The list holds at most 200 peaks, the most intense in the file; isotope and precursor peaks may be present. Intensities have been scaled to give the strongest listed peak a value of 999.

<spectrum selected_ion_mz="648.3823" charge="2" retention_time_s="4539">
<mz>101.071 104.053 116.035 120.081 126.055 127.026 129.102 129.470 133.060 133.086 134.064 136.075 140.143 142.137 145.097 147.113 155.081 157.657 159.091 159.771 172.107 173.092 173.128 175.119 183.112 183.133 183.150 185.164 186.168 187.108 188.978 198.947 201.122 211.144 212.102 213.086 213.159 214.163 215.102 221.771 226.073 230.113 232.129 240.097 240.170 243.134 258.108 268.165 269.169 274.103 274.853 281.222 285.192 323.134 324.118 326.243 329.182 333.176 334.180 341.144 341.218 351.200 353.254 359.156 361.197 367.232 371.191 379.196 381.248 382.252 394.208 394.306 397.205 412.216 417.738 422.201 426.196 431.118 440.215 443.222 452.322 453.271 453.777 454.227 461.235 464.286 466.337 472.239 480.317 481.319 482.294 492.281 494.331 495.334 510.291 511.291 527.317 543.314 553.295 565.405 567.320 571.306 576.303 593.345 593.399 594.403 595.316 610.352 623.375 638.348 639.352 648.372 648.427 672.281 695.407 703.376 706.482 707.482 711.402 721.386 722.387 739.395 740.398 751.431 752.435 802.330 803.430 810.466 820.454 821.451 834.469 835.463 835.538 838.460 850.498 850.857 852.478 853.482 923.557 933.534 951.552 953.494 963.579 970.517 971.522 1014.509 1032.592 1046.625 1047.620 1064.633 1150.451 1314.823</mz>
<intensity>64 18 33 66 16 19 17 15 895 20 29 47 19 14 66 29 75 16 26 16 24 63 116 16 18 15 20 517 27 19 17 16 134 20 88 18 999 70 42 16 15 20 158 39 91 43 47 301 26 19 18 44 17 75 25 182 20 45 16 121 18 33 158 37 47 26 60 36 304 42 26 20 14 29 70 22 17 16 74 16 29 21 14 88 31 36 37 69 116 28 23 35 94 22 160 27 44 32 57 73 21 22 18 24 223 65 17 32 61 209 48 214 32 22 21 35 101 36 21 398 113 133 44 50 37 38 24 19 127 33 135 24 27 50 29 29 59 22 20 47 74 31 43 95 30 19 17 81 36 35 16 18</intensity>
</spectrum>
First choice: LVLPGIIEQTVN
Posterior probability: 99%
PTMs: none
Formula: C59H102N14O18
Explained intensity: 60%
Backbone bonds with an ion: 9 of 11
Measured neutral mass: 1294.750 Da
Peptide ends: one end was not made by the enzyme
Residues the ladder does not order: L1-V2, P4-G5
Fragment ions: 101.071 is Imm-Q | 116.035 is y1-NH3 | 133.060 is y1 | 134.064 is y1 M+1 | 155.081 is internal PG | 173.128 is internal TV-CO | 183.112 is internal TV-H2O | 183.150 is internal LP-CO | 185.164 is a2 | 186.168 is a2 M+1 | 201.122 is internal TV | 211.144 is internal LP | 212.102 is internal QT-H2O | 213.159 is b2 | 214.163 is b2 M+1 | 215.102 is y2-NH3 | 230.113 is internal QT | 232.129 is y2 | 240.097 is internal EQ-H2O | 243.134 is internal IE | 258.108 is internal EQ | 268.165 is internal LPG | 269.169 is internal LPG M+1 | 326.243 is b3 | 329.182 is internal QTV | 333.176 is y3 | 334.180 is y3 M+1 | 341.144 is internal EQT-H2O | 359.156 is internal EQT | 367.232 is internal VLPG | 371.191 is internal IEQ | 381.248 is internal LPGI | 382.252 is internal LPGI M+1 | 443.222 is y4-H2O | 452.322 is a5 | 461.235 is y4 | 472.239 is internal IEQT | 480.317 is b5 | 481.319 is b5 M+1 | 510.291 is internal PGIIE | 511.291 is internal PGIIE M+1 | 565.405 is a6 | 593.399 is b6 | 594.403 is b6 M+1 | 638.348 is internal PGIIEQ | 639.352 is internal PGIIEQ M+1 | 706.482 is b7 | 707.482 is b7 M+1 | 953.494 is y9-NH3 | 963.579 is b9 | 970.517 is y9 | 971.522 is y9 M+1 | 1046.625 is b10-H2O | 1047.620 is b10-H2O M+1 | 1064.633 is b10

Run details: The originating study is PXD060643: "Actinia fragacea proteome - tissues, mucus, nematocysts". The biological source of the sample is Actinia fragacea. SDT lysis with sonication (tissues homogenised), FASP with trypsin digestion, C18 desalting; nano-LC-MS/MS on PepMap C18 column, Q Exactive HF, positive mode, data-dependent top-15 acquisition. Experimental condition: material: nematocysts; extract: SDT buffer protein extract, trypsin digest. Proteolysis: trypsin. Analysis was carried out on Q Exactive HF.